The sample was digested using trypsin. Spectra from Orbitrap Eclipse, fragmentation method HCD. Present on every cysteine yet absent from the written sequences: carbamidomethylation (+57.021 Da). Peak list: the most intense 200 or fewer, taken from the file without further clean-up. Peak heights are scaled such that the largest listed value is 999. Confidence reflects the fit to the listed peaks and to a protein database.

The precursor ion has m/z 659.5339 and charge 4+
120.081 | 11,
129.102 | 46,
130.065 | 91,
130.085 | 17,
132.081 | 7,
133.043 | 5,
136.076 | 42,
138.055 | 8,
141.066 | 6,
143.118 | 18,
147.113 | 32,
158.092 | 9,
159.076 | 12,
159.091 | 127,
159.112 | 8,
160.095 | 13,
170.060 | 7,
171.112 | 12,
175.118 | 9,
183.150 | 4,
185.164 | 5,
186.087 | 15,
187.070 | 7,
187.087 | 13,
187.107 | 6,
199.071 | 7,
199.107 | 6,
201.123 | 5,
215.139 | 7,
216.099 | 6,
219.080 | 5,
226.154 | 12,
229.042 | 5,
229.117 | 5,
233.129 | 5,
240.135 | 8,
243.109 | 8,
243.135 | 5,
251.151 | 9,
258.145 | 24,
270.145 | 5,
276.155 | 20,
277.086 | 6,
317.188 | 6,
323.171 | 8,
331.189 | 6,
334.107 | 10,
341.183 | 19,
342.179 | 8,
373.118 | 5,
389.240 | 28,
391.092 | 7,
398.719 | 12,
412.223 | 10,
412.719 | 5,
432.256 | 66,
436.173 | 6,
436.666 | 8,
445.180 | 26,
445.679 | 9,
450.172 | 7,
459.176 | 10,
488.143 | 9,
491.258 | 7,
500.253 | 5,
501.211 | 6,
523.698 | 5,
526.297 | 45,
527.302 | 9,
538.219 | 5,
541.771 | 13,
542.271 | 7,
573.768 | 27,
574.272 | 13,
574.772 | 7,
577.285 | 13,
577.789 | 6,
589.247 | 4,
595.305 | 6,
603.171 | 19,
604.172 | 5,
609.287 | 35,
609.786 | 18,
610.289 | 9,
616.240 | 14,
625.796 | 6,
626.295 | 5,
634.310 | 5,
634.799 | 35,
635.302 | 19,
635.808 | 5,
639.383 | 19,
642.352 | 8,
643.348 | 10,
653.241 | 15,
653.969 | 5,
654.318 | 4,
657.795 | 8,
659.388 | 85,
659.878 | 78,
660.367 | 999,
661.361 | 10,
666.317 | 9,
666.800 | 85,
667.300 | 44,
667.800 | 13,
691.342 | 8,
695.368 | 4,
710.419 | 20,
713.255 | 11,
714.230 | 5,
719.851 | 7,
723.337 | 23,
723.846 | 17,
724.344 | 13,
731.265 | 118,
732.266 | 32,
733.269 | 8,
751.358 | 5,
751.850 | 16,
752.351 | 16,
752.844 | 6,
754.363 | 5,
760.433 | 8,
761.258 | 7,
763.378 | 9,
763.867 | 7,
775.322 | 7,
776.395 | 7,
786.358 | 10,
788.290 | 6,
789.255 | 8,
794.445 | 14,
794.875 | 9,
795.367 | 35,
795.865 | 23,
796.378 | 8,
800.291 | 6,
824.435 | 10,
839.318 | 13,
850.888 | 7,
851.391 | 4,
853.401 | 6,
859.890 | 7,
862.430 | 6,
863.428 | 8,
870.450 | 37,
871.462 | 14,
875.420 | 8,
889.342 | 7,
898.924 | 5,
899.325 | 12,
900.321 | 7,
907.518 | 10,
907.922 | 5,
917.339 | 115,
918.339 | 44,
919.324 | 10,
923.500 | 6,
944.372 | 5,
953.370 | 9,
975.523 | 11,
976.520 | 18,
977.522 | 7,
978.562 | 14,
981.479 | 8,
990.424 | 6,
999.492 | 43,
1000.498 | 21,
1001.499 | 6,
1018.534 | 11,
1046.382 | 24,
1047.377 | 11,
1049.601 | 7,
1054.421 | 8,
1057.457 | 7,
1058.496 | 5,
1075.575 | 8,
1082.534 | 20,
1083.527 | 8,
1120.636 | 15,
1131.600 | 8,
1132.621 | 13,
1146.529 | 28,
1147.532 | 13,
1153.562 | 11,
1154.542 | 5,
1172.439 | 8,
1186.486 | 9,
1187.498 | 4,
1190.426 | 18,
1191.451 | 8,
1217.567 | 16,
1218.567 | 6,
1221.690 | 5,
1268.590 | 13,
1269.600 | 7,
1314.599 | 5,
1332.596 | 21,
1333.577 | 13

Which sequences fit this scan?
{"KPDCDDWESGLN(deam)AM(ox)ECALHLEK": "99%"}

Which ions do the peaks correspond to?
m/z 129.102: y1-H2O+
m/z 130.085: y1-NH3+
m/z 133.043: imm(C(cam))
m/z 143.118: GL-CO internal
m/z 147.113: y1+
m/z 159.076: N(deam)A-CO internal
m/z 159.091: imm(W)
m/z 160.095: imm(W) 13C
m/z 171.112: GL internal
m/z 187.070: N(deam)A internal
m/z 201.123: LN(deam)-CO internal
m/z 215.139: LE-CO internal
m/z 219.080: AM(ox) internal
m/z 226.154: b2+
m/z 229.117: LN(deam) internal
m/z 243.135: LE internal
m/z 251.151: LH internal
m/z 258.145: y2-H2O+
m/z 276.155: y2+
m/z 277.086: M(ox)E internal
m/z 323.171: b3-H2O+
m/z 334.107: N(deam)AM(ox) internal
m/z 341.183: b3+
m/z 373.118: PDC internal
m/z 389.240: y3+
m/z 391.092: DCD internal
m/z 450.172: b7-H2O++
m/z 459.176: b7++
m/z 488.143: PDCD internal
m/z 500.253: y8++
m/z 501.211: b4+
m/z 523.698: b8++
m/z 526.297: y4+
m/z 527.302: y4+ 13C
m/z 541.771: y9-CH4SO++
m/z 542.271: y9-CH4SO++ 13C
m/z 573.768: y9++
m/z 574.272: y9++ 13C
m/z 574.772: y9++ 13C2
m/z 577.285: y10-CH4SO++
m/z 577.789: y10-CH4SO++ 13C
m/z 603.171: PDCDD internal
m/z 604.172: PDCDD internal 13C
m/z 609.287: y10++
m/z 609.786: y10++ 13C
m/z 610.289: y10++ 13C2
m/z 616.240: b5+
m/z 634.799: y11-CH4SO++
m/z 635.302: y11-CH4SO++ 13C
m/z 635.808: y11-CH4SO++ 13C2
m/z 639.383: y5+
m/z 657.795: y11-H2O++
m/z 666.800: y11++
m/z 667.300: y11++ 13C
m/z 667.800: y11++ 13C2
m/z 691.342: y12-CH4SO++
m/z 710.419: y6+
m/z 713.255: b6-H2O+
m/z 719.851: y13-CH4SO++
m/z 723.337: y12++
m/z 731.265: b6+
m/z 732.266: b6+ 13C
m/z 733.269: b6+ 13C2
m/z 751.850: y13++
m/z 752.351: y13++ 13C
m/z 786.358: y14-H2O++
m/z 789.255: PDCDDW internal
m/z 795.367: y14++
m/z 795.865: y14++ 13C
m/z 850.888: y15-H2O++
m/z 851.391: y15-H2O++ 13C
m/z 859.890: y15++
m/z 870.450: y7+
m/z 899.325: b7-H2O+
m/z 900.321: b7-H2O+ 13C
m/z 917.339: b7+
m/z 918.339: b7+ 13C
m/z 981.479: y8-H2O+
m/z 999.492: y8+
m/z 1000.498: y8+ 13C
m/z 1001.499: y8+ 13C2
m/z 1046.382: b8+
m/z 1047.377: b8+ 13C
m/z 1082.534: y9-CH4SO+
m/z 1146.529: y9+
m/z 1147.532: y9+ 13C
m/z 1153.562: y10-CH4SO+
m/z 1172.439: b10-H2O+
m/z 1217.567: y10+
m/z 1218.567: y10+ 13C
m/z 1268.590: y11-CH4SO+
m/z 1269.600: y11-CH4SO+ 13C
m/z 1332.596: y11+

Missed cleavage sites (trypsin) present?
No site was missed.